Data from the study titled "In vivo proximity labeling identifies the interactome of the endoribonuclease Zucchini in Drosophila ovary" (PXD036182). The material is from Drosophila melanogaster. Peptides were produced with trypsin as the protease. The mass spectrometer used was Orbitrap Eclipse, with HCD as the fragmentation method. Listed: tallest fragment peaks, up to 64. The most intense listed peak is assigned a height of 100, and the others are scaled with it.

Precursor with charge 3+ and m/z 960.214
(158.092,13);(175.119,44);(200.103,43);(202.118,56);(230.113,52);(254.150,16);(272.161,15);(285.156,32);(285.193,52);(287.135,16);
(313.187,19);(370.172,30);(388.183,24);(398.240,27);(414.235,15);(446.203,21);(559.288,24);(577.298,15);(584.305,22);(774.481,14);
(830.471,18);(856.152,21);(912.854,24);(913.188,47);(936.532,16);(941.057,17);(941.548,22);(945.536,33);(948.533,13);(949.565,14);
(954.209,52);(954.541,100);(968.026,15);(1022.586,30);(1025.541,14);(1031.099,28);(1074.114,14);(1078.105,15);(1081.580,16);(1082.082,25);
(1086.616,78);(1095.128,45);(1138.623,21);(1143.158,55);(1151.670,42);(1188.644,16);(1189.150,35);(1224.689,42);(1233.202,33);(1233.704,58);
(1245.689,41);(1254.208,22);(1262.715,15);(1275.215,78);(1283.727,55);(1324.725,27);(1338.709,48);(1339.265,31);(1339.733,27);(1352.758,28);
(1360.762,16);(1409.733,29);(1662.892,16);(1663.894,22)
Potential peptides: {"AAGITYIQYSNIAARILRESLKTGLR": 0.90}
Modifications: none | Chemical formula: C128H216N38O37 | Matched intensity: 57% | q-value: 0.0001 | From protein: Protein stunted (sun, Q9VXN2) | Residues: 6-31
Peaks accounted for:
158.092: y1-NH3+
175.119: y1+
200.103: b3+
254.150: int. GIT-H2O
272.161: int. GIT
285.193: a4+
313.187: b4+
414.235: b5+
559.288: b6-H2O+
577.298: b6+
774.481: y7+
912.854: y24+++
913.188: y24+++ M+1
936.532: y25+++
941.057: y17-NH3++
949.565: y17++
954.209: p-H2O+++
954.541: p-NH3+++
1022.586: y18-NH3++
1031.099: y18++
1086.616: y19-NH3++
1095.128: y19++
1143.158: y20-NH3++
1151.670: y20++
1224.689: y21-NH3++
1233.202: y21++
1233.704: y21++ M+1
1275.215: y22-NH3++
1283.727: y22++
1352.758: b25++